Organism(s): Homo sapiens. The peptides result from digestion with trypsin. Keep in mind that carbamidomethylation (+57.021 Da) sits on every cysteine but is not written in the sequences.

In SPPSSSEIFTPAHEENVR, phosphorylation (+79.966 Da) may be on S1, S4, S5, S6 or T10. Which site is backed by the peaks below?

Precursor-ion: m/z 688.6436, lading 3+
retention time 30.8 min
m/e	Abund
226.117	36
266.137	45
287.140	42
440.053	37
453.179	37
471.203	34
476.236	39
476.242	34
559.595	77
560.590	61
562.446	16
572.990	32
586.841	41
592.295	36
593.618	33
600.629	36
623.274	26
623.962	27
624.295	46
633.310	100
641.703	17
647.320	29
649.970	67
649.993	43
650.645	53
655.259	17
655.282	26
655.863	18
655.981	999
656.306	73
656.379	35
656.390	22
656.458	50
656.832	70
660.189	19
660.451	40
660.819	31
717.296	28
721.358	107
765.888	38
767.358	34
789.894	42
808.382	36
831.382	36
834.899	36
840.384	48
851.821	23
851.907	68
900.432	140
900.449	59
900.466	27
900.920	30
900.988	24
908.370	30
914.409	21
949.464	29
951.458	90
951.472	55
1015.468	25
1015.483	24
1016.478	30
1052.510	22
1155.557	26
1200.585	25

Checked against y15^2 at 851.907 and y16^2 at 900.432: S1 fits, no fit for S4. Looking at y14^2 at 808.382, y15^2 at 851.907 and y16^2 at 900.432, the match is with S1, not with S5. For y14^2 at 808.382, y15^2 at 851.907 and y16^2 at 900.432, S1 gives a match and placement on S6 gives none. S1 is the modified position, so the peptide reads S(+79.97)PPSSSEIFTPAHEENVR.

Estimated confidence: 99%
Peak identities: y8^2 (476.24); precursor-H3PO4^3 (655.98); y11^2 (656.83); b13-H3PO4^2 (660.82); y12^2 (721.36); b8-H3PO4 (767.36); y14^2 (808.38); y15^2 (851.91); y16^2 (900.43); b9-H3PO4 (914.41); y8 (951.46); b10-H3PO4 (1015.47); b10-H3PO4 13C (1016.48); y9 (1052.51)